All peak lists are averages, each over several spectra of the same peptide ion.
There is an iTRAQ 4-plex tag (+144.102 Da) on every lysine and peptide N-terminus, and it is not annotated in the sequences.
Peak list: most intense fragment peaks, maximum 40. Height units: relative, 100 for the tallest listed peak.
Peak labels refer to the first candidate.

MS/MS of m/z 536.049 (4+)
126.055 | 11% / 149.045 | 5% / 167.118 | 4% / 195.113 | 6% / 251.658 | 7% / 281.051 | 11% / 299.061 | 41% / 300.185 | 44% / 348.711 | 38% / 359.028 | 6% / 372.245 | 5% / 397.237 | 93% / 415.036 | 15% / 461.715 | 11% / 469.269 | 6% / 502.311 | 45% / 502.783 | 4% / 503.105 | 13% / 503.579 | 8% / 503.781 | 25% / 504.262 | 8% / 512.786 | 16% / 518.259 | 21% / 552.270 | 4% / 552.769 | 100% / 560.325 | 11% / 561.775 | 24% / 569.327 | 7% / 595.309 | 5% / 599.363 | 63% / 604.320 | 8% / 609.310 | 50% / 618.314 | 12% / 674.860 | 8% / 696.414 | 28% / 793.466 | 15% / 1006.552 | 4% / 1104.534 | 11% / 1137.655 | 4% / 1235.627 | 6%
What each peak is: 167.118 internal PP-CO, 195.113 internal PP, 251.658 y_4++, 300.185 y_5++, 348.711 y_6++, 372.245 b_2, 397.237 y_7++, 461.715 b_8++, 469.269 b_9-H3PO4++, 502.311 y_4, 512.786 b_10-H3PO4++, 518.259 b_9++, 552.769 b_10-H2O++, 561.775 b_10++, 569.327 b_11-H3PO4++, 599.363 y_5, 609.310 b_11-H2O++, 618.314 b_11++, 674.860 b_12++, 696.414 y_6, 793.466 y_7, 1104.534 b_10-H2O, 1137.655 b_11-H3PO4, 1235.627 b_11
Match: ARPTS[Phospho]AGGLSLLPPPPGGK - 0.75; else ARPT[Phospho]SAGGLSLLPPPPGGK - 0.25
These differ only in where the modification sits.
Protein match: Adaptin ear-binding coat-associated protein 2 (Necap2, Q9D1J1)
Protein positions: 177-195
Protein's organism: Mus musculus

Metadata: The sample comes from Mus musculus. Fragmentation was done with HCD.